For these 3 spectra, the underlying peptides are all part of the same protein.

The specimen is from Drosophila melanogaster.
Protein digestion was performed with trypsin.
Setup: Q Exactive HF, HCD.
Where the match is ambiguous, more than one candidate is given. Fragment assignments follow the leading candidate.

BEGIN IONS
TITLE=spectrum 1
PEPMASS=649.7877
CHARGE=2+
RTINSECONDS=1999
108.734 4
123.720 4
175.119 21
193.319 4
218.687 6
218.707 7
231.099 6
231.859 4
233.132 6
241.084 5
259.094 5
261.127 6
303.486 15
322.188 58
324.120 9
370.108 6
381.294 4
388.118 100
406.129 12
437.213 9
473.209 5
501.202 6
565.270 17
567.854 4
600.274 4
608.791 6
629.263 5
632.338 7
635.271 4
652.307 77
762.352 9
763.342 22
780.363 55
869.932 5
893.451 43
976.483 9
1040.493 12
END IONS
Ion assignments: 175.119 [y1]; 322.188 [y2]; 437.213 [y3]; 565.270 [y4]; 652.307 [y5]; 780.363 [y6]; 893.451 [y7]; 1040.493 [y8]; 259.094 [b2]; 406.129 [b3]; 635.271 [y5-NH3]; 762.352 [y6-H2O]; 763.342 [y6-NH3]; 976.483 [y8-CH4SO]; 241.084 [b2-H2O]; 388.118 [b3-H2O]; 501.202 [b4-H2O]; 629.263 [b5-H2O]; 231.099 [a2]; 233.132 [internal M(ox)L-CO]; 261.127 [internal M(ox)L]
Likeliest peptide: EEM(ox)LQSQDFR
Assignment confidence: confident

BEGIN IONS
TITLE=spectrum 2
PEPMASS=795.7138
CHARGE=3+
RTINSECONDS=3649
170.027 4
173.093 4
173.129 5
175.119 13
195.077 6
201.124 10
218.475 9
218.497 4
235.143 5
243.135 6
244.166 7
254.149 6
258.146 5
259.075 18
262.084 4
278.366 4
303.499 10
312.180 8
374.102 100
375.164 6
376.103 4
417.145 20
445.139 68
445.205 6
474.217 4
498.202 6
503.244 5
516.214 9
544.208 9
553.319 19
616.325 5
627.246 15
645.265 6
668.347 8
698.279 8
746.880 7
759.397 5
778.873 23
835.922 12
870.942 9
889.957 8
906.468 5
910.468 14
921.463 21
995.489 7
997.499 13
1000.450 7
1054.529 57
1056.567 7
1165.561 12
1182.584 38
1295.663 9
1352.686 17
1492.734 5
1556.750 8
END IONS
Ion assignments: 175.119 [y1]; 312.180 [y2]; 553.319 [y4]; 668.347 [y5]; 910.468 [y7]; 997.499 [y8]; 1054.529 [y9]; 1182.584 [y10]; 1295.663 [y11]; 1352.686 [y12]; 1556.750 [y14]; 778.873 [y14++]; 870.942 [y16++]; 921.463 [y17++]; 259.075 [b2]; 374.102 [b3]; 445.139 [b4]; 544.208 [b5]; 1165.561 [y10-NH3]; 746.880 [y14-CH4SO++]; 195.077 [b2-CH4SO]; 627.246 [b6-H2O]; 698.279 [b7-H2O]; 417.145 [a4]; 516.214 [a5]; 173.093 [internal TA]; 173.129 [internal VT-CO]; 201.124 [internal VT]; 243.135 [internal LE]; 258.146 [internal GSL]; 262.084 [internal GM(ox)G]
Likeliest peptide: (pyro)-QM(ox)DAVTAIGM(ox)GLQGSLEDQLHR
Assignment confidence: confident

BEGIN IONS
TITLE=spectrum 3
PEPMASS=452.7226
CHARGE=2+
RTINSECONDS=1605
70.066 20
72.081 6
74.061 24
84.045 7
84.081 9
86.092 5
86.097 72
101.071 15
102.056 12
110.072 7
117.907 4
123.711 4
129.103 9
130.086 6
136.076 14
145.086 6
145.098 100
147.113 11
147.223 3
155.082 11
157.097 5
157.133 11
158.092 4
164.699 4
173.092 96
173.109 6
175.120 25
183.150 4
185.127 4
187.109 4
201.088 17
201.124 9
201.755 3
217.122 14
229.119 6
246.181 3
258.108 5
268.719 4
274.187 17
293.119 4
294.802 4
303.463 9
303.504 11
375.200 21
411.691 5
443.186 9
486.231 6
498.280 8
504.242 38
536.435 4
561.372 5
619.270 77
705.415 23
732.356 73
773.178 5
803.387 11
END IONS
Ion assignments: 175.120 [y1]; 375.200 [y3]; 504.242 [y4]; 619.270 [y5]; 732.356 [y6]; 803.387 [y7]; 173.092 [b2]; 158.092 [y1-NH3]; 486.231 [y4-H2O]; 155.082 [b2-H2O]; 74.061 [a1]; 145.098 [a2]; 157.133 [internal AL-CO]; 185.127 [internal AL]; 201.088 [internal EA]; 201.124 [internal LD-CO]; 229.119 [internal LD]; 84.045 [imm. E-H2O]; 86.097 [imm. L/I]; 102.056 [imm. E]
Likeliest peptide: TALDEAER
Assignment confidence: confident

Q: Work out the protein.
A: Alpha-actinin, sarcomeric (Actn, P18091).

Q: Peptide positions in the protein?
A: EEMLQSQDFR (446-455), TALDEAER (527-534), QMDAVTAIGMGLQGSLEDQLHR (681-702).

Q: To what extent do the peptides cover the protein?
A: The peptides include 40 of the 924 residues of the protein (4%).